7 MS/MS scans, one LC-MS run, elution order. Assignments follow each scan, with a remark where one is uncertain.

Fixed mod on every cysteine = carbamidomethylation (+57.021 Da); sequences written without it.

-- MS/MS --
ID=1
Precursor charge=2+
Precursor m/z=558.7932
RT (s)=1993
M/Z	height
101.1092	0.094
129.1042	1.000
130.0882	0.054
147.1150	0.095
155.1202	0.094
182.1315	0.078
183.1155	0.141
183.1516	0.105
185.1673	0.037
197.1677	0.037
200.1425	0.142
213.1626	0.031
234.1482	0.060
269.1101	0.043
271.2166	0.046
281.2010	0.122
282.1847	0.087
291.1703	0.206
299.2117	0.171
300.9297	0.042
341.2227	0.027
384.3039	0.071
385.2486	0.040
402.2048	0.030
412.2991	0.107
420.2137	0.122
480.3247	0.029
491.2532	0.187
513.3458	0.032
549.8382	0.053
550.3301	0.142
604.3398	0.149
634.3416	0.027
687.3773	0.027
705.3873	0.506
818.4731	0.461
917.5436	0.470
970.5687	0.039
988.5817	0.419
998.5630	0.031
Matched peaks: none made
Proposed peptide: no peptide assigned

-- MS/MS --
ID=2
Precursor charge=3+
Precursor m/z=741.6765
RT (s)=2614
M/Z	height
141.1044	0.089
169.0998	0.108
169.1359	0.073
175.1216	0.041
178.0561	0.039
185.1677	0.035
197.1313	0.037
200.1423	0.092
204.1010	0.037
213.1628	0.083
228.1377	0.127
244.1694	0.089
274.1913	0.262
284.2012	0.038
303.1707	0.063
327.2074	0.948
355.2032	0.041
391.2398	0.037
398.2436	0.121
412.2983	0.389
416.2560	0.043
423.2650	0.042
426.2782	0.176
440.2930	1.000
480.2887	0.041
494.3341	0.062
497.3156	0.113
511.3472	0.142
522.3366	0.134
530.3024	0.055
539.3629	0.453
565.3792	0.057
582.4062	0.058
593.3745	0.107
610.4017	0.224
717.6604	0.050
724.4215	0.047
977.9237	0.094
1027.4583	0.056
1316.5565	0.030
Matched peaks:
* 169.0998 = b2
* 977.9237 = y18^2
* 141.1044 = a2
* 244.1694 = y2
* 1027.4583 = y19^2
* 717.6604 = y20^3
* 391.2398 = y3
* 1316.5565 = y12
Proposed peptide: APVDASEVHGETGMDGYDFPK at M+1 [0.70]; or none of these [0.30]

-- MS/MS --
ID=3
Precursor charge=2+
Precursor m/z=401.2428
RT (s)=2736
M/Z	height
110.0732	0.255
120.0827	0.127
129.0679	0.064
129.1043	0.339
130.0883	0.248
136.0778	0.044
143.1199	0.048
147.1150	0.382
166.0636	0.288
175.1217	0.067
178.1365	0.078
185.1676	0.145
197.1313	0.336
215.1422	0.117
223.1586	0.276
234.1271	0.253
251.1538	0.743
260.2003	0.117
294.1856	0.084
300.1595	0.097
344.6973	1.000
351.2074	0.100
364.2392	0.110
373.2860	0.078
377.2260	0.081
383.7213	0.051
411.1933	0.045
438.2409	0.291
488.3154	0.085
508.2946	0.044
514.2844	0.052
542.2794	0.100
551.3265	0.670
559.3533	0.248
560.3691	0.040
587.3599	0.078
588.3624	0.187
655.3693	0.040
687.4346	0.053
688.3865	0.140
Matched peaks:
* 344.6973 = y6^2
* 251.1538 = b2
* 551.3265 = y5
* 147.1150 = y1
* 129.1043 = y1-H2O
* 438.2409 = y4
* 223.1586 = a2
* 110.0732 = imm. H
* 130.0883 = y1-NH3
* 688.3865 = y6
* 120.0827 = imm. F
* 364.2392 = b3
* 351.2074 = y3
* 294.1856 = y2
* 508.2946 = b5
* 655.3693 = b6
Proposed peptide: LHLSGFK [0.99]

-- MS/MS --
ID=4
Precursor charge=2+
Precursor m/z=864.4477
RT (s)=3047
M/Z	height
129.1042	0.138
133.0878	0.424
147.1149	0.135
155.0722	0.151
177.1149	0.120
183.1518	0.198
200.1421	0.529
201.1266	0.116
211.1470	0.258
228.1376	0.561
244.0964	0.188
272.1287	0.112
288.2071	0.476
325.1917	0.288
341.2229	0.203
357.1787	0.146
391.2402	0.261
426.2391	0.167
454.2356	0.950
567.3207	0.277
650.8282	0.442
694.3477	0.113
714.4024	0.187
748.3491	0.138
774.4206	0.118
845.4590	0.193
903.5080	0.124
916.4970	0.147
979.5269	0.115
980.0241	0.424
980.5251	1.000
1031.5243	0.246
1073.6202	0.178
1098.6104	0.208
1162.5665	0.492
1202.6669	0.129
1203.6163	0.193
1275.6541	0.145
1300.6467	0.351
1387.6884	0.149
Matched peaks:
* 228.1376 = b2
* 200.1421 = a2
* 650.8282 = y13^2
* 1300.6467 = y13
* 341.2229 = b3
* 1387.6884 = y14
* 748.3491 = y8
* 694.3477 = y14^2
Proposed peptide: NIISPN[Deamidated]NLIMSGGSGPR [0.25]; or NIISPNN[Deamidated]LIMSGGSGPR [0.20]; or none of these [0.55]
The peaks do not settle the modification site.

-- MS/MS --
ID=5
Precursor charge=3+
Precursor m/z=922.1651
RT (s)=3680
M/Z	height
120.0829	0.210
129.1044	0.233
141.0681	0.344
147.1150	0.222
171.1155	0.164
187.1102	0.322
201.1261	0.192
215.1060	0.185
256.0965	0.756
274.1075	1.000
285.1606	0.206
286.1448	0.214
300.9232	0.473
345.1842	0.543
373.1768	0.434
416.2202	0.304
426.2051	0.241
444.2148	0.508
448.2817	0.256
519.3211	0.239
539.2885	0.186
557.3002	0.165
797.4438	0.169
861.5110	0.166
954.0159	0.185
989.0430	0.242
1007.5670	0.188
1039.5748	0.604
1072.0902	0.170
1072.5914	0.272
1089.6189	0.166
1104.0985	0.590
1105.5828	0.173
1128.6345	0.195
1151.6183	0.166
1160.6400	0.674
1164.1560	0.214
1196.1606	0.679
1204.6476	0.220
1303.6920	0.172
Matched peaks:
* 274.1075 = b3
* 256.0965 = b3-H2O
* 1196.1606 = y22^2
* 1160.6400 = y21^2
* 1039.5748 = y19^2
* 1104.0985 = y20^2
* 345.1842 = a4
* 444.2148 = b5
* 373.1768 = b4
* 141.0681 = b2-H2O
* 187.1102 = DV-CO internal
* 416.2202 = a5
* 1072.5914 = y10-NH3
* 448.2817 = y4
* 989.0430 = y18^2
* 426.2051 = b5-H2O
* 519.3211 = y5
* 129.1044 = y1-H2O
* 147.1150 = y1
* 1204.6476 = y11
* 1164.1560 = y22-CH4SO^2
* 286.1448 = DVA internal
* 1128.6345 = y21-CH4SO^2
* 1007.5670 = y19-CH4SO^2
* 539.2885 = b6-H2O
* 215.1060 = DV internal
* 1072.0902 = y20-CH4SO^2
* 861.5110 = y8
* 1089.6189 = y10
* 1151.6183 = y21-H2O^2
* 557.3002 = b6
* 171.1155 = VA internal
Proposed peptide: GTDVALETADVVLM[Oxidation]KDDLTQIASTIK at M+1 [0.90]

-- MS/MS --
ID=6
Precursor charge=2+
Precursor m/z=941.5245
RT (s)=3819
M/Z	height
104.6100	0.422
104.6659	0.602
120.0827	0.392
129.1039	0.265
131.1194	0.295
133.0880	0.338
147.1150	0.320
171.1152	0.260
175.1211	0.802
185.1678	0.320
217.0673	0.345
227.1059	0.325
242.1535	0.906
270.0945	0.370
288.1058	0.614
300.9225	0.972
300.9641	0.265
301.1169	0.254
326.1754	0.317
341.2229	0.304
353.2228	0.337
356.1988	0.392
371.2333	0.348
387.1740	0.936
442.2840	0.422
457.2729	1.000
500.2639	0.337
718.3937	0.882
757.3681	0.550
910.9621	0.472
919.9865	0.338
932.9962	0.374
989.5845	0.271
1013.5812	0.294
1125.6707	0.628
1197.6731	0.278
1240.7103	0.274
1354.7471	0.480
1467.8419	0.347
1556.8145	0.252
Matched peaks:
* 457.2729 = EIIT internal
* 175.1211 = y1
* 1125.6707 = y10
* 757.3681 = b7
* 1354.7471 = y12
* 442.2840 = y4
* 932.9962 = precursor-NH3^2
* 1467.8419 = y13
* 217.0673 = b2
* 1240.7103 = y11
Proposed peptide: M[Oxidation]S[Dehydrated]VVINDLNEIITGPLR [0.40]; or none of these [0.60]

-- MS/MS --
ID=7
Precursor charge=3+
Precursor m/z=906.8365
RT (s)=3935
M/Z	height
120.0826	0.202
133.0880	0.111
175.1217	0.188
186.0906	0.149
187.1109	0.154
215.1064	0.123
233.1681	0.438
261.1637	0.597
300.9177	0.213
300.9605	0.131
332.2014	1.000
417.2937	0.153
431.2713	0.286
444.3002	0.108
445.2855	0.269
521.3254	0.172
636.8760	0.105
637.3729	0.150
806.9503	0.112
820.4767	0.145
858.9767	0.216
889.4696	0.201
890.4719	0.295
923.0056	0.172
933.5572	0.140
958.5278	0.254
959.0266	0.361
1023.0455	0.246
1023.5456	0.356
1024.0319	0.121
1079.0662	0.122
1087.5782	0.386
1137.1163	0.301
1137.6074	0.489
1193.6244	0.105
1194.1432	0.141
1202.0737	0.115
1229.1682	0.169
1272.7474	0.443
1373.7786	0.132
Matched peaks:
* 332.2014 = b3
* 261.1637 = b2
* 1272.7474 = y11
* 233.1681 = a2
* 1087.5782 = y19^2
* 959.0266 = y17^2+i
* 1023.5456 = y18^2+i
* 1137.1163 = y20^2
* 431.2713 = FALV internal
* 445.2855 = b4
* 958.5278 = y17^2
* 1023.0455 = y18^2
* 858.9767 = y15^2
* 120.0826 = imm. F
* 175.1217 = y1
* 521.3254 = y4
* 923.0056 = y16^2
* 1229.1682 = y22^2
* 417.2937 = a4
* 637.3729 = y11^2+i
* 820.4767 = y7
* 933.5572 = y8
* 1373.7786 = y12
* 1079.0662 = y19-NH3^2
* 806.9503 = y14-NH3^2
* 636.8760 = y11^2
Proposed peptide: IFALVEEAQSQQTPLELAIDKFAR at M+1 [0.99]

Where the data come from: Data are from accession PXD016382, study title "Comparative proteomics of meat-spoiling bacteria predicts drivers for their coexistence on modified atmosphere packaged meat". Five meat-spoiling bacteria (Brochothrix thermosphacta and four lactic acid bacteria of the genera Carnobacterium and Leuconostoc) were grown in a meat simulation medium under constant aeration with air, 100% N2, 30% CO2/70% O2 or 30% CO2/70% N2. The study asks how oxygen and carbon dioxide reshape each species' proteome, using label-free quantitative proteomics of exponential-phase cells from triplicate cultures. Recorded for this sample: material: bacterial cells; medium: meat simulation medium; time: exponential growth phase. The digestion used trypsin. Instrument used: Q Exactive HF-X. Fragmentation used: HCD.